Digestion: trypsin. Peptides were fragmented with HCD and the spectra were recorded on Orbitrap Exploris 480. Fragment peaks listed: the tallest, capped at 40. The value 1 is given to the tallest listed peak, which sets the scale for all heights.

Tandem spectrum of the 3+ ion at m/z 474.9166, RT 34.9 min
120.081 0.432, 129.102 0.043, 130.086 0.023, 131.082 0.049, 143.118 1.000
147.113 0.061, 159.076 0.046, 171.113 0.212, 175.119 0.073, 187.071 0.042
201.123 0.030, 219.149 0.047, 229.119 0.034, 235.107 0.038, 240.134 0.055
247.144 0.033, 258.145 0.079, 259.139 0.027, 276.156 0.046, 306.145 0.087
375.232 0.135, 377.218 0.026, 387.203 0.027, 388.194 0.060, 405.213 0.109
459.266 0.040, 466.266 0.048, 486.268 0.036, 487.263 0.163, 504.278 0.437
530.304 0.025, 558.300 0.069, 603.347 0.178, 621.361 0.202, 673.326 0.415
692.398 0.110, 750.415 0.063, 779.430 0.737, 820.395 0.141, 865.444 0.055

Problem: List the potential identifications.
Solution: RGSSVADFVEVTR (99%)

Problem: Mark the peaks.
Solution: y1 (175.119); y3 (375.232); y4 (504.278); y5 (603.347); y6 (750.415); y7 (865.444); b4 (388.194); b5 (487.263); b6 (558.300); b7 (673.326); b8 (820.395); y2-NH3 (259.139); y4-H2O (486.268); a5 (459.266); a6 (530.304); int VA-CO (143.118); int AD-CO (159.076); int VA (171.113); int AD (187.071); int VT (201.123); int FV-CO (219.149); int VE (229.119); int SVA-H2O (240.134); int FV (247.144); int SVA (258.145); imm F (120.081)